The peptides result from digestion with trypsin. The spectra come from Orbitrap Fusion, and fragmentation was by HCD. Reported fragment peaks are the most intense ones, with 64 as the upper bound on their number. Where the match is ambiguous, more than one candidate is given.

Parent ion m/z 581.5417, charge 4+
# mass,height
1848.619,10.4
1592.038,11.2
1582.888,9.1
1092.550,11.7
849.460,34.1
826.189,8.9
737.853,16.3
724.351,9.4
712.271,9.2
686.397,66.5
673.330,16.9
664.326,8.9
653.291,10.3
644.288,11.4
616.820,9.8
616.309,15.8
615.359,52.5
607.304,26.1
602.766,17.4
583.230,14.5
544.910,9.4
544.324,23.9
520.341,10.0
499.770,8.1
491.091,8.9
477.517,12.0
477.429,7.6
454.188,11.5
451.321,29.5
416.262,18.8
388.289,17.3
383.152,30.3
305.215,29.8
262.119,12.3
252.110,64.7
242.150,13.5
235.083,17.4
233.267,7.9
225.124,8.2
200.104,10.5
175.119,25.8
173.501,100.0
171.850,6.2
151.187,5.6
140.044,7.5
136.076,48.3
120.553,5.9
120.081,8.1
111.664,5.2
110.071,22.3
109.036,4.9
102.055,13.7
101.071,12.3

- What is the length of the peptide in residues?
  Peptide length = 17 residues.

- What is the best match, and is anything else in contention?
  {"NHMAEESK[+304.2071]NEYAAQLQR": "almost certain, 99%"}

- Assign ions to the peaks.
  - 175.119: y1
- 416.262: y3
- 544.324: y4
- 615.359: y5
- 686.397: y6
- 849.460: y7
- 1092.550: y9
- 252.110: b2
- 383.152: b3
- 454.188: b4
- 583.230: b5
- 712.271: b6
- 616.309: b8 2+
- 673.330: b9 2+
- 737.853: b10 2+
- 235.083: b2-NH3
- 607.304: b8-H2O 2+
- 664.326: b9-H2O 2+
- 200.104: internal AQ
- 242.150: internal QL
- 520.341: internal SK[+304.2071]
- 101.071: imm. Q
- 102.055: imm. E
- 110.071: imm. H
- 136.076: imm. Y
- 305.215: intact tag